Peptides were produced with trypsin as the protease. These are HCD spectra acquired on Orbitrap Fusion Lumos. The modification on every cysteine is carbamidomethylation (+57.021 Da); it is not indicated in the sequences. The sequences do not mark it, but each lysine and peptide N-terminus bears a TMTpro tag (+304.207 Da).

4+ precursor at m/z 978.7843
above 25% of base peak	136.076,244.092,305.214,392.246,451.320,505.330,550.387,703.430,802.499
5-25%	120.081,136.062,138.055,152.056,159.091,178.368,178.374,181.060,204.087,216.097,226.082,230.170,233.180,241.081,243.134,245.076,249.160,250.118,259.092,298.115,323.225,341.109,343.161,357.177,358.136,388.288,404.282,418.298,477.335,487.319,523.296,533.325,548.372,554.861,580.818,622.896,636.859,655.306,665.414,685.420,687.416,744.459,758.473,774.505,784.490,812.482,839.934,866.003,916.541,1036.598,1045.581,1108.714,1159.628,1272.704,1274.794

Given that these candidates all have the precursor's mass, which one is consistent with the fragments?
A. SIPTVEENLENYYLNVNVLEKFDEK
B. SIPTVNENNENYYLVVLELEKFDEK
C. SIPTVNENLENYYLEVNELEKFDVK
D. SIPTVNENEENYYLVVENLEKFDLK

Answer: C, SIPTVNENLENYYLEVNELEKFDVK. Count the b and y ions that match: 5 for A, 8 for B, 14 for C and 8 for D.

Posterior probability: 99%
Marked peaks:
| m/z | ion |
|---|---|
| 451.320 | y1 |
| 550.387 | y2 |
| 665.414 | y3 |
| 812.482 | y4 |
| 622.896 | y5^2 |
| 687.416 | y6^2 |
| 392.246 | b1 |
| 505.330 | b2 |
| 703.430 | b4 |
| 802.499 | b5 |
| 916.541 | b6 |
| 1045.581 | b7 |
| 1159.628 | b8 |
| 1272.704 | b9 |
| 487.319 | b2-H2O |
| 685.420 | b4-H2O |
| 784.490 | b5-H2O |
| 477.335 | a2 |
| 774.505 | a5 |
| 216.097 | internal NE-CO |
| 226.082 | internal NE-H2O |
| 243.134 | internal LE |
| 244.092 | internal NE |
| 343.161 | internal VNE |
| 357.177 | internal ENL |
| 358.136 | internal NEN |
| 655.306 | internal PTVNEN |
| 120.081 | imm(F) |
| 136.076 | imm(Y) |
| 305.214 | cleaved tag |